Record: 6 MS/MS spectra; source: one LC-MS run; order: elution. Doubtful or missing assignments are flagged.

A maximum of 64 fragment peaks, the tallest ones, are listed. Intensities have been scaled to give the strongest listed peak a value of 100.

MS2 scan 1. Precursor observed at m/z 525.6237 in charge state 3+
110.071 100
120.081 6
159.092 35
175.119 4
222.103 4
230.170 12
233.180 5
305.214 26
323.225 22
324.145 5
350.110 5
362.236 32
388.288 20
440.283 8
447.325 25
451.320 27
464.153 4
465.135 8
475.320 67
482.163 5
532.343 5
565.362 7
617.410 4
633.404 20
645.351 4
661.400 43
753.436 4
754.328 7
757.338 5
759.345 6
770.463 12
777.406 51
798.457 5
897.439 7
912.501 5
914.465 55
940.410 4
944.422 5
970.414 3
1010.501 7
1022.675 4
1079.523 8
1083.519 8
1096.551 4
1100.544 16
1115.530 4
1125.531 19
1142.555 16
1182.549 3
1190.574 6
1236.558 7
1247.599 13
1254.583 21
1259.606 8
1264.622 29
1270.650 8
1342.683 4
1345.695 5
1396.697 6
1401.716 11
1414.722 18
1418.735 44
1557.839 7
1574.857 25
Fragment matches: 451.320 [y1], 565.362 [y2], 777.406 [y4], 914.465 [y5], 1100.544 [y6], 362.236 [b1], 475.320 [b2], 661.400 [b3], 798.457 [b4], 1010.501 [b6], 897.439 [y5-NH3], 1083.519 [y6-NH3], 447.325 [a2], 633.404 [a3], 770.463 [a4], 1574.857 [p], 324.145 [WH internal], 350.110 [HN(-nh3)D internal], 464.153 [HN(-nh3)DN internal], 110.071 [immonium H], 159.092 [immonium W], 305.214 [tag ion]
Plausible peptides:
1. (tmtpro)-GIWHN(-nh3)DNK(tmtpro) [very low, 25%]
2. (tmtpro)-GIWHNDN(-nh3)K(tmtpro) [very low, 15%]
The doubt is over which residue is modified.

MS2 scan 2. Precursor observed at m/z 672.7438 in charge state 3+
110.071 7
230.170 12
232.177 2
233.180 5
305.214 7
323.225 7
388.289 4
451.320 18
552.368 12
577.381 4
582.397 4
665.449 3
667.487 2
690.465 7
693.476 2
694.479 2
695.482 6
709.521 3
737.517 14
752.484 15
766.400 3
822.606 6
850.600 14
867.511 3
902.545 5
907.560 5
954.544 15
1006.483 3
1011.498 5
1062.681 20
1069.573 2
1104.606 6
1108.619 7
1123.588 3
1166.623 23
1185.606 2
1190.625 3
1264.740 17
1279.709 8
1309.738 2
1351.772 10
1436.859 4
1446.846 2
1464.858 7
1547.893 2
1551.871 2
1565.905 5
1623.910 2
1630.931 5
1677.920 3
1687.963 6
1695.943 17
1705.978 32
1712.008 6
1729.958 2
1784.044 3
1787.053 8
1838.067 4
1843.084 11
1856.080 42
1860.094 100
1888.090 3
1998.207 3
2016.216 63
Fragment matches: 451.320 [y1], 552.368 [y2], 665.449 [y3], 752.484 [y4], 867.511 [y5], 954.544 [y6], 1069.573 [y7], 1166.623 [y8], 1279.709 [y9], 737.517 [b1], 850.600 [b2], 1062.681 [b4], 1264.740 [b6], 1351.772 [b7], 1464.858 [b8], 1565.905 [b9], 1446.846 [b8-H2O], 1547.893 [b9-H2O], 709.521 [a1], 822.606 [a2], 1436.859 [a8], 2016.216 [p], 305.214 [tag ion]
Plausible peptides:
1. (tmtpro)-K(tmtpro)LPDSN(deam)SLTK(tmtpro) [high, 99%]
Molecular formula: C71[13C]21H157N15[15N]6O27
Matched intensity: 43%
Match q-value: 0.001
Protein: Ankyrin-3 (Ank3, O70511)

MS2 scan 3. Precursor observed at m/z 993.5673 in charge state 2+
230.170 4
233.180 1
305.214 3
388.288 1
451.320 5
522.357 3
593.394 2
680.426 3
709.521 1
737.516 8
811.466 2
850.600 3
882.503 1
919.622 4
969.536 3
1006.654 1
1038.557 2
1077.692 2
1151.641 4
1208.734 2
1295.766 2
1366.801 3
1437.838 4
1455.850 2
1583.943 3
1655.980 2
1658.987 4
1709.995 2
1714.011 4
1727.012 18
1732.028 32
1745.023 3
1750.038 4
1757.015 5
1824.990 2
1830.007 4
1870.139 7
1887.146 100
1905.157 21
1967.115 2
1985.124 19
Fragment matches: 451.320 [y1], 522.357 [y2], 593.394 [y3], 680.426 [y4], 811.466 [y5], 882.503 [y6], 969.536 [y7], 737.516 [b1], 850.600 [b2], 1038.557 [y8-H3PO4], 1151.641 [y9-H3PO4], 919.622 [b3-H3PO4], 1006.654 [b4-H3PO4], 1077.692 [b5-H3PO4], 1208.734 [b6-H3PO4], 1295.766 [b7-H3PO4], 1366.801 [b8-H3PO4], 1437.838 [b9-H3PO4], 709.521 [a1], 305.214 [tag ion]
Plausible peptides:
1. (tmtpro)-K(tmtpro)LS(ph)SAMSAAK(tmtpro) [high, 98%]
Molecular formula: C65[13C]21H152N15[15N]6O26PS
Matched intensity: 20%
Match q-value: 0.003
Protein: Malate dehydrogenase, cytoplasmic (Mdh1, O88989)

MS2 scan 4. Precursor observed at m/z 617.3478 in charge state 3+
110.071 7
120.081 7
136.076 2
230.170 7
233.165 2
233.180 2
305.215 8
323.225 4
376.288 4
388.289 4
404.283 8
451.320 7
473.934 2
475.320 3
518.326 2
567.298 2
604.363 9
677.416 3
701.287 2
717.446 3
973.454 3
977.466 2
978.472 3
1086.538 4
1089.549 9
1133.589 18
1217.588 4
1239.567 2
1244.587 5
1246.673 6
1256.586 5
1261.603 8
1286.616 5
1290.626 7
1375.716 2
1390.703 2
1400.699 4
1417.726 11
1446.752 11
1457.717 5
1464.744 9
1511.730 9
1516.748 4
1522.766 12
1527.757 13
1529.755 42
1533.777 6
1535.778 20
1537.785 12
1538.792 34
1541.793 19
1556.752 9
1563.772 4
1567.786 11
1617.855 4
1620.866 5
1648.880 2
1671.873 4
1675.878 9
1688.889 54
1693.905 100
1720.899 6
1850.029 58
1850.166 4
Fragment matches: -
Plausible peptides: unassigned

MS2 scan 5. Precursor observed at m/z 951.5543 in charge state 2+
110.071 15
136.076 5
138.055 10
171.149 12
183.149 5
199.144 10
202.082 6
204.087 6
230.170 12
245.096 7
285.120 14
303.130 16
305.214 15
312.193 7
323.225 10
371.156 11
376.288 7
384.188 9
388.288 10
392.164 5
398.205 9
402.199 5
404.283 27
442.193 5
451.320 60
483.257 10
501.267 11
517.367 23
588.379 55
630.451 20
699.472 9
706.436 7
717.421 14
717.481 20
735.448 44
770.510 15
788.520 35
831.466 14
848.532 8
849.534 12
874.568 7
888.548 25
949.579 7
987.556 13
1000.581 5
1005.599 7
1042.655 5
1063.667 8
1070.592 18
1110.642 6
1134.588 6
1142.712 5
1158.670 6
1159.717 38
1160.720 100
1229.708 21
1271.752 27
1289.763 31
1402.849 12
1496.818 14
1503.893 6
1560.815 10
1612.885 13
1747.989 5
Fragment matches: 451.320 [y1], 588.379 [y2], 735.448 [y3], 848.532 [y4], 949.579 [y5], 1159.717 [y7], 199.144 [b2], 501.267 [b5], 483.257 [b5-H2O], 171.149 [a2], 285.120 [SNT-H2O internal], 303.130 [SNT internal], 312.193 [PLT internal], 402.199 [VSNT internal], 110.071 [immonium H], 305.214 [tag ion]
Plausible peptides:
1. VVSNTIEPLTLFHK(tmtpro) [high, 99%]
Molecular formula: C82[13C]7H145N19[15N]2O24
Matched intensity: 33%
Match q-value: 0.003

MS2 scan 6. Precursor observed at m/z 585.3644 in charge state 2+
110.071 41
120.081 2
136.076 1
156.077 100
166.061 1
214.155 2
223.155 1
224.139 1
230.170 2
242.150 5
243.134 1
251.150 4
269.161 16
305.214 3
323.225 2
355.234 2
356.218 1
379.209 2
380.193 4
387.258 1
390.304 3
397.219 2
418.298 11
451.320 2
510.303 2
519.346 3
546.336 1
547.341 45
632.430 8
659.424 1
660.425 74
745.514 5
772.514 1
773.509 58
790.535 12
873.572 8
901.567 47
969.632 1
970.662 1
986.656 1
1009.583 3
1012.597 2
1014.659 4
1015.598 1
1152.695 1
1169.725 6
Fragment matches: 156.077 [y1], 269.161 [y2], 397.219 [y3], 510.303 [y4], 418.298 [b1], 547.341 [b2], 660.425 [b3], 773.509 [b4], 901.567 [b5], 1014.659 [b6], 251.150 [y2-H2O], 379.209 [y3-H2O], 380.193 [y3-NH3], 390.304 [a1], 519.346 [a2], 632.430 [a3], 745.514 [a4], 873.572 [a5], 986.656 [a6], 1169.725 [p], 214.155 [LQ-CO internal], 242.150 [LQ internal], 243.134 [EI internal], 355.234 [ILQ internal], 356.218 [EIL internal], 110.071 [immonium H], 305.214 [tag ion]
Plausible peptides:
1. (tmtpro)-LEILQIH [high, 99%]
Molecular formula: C48[13C]7H93N11[15N]2O14
Matched intensity: 93%
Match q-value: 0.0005
Protein: Transitional endoplasmic reticulum ATPase (Vcp, P46462)

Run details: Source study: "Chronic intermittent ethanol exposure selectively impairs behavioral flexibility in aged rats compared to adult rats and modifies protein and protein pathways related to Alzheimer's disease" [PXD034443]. Biological source: Rattus norvegicus. The sample: material: hippocampus; time: young adult (8 weeks old at start); tmt mix: ethanol gavage and water gavage rats; fraction: 9. Proteins were cut into peptides with trypsin. The mass spectrometer was Q Exactive HF.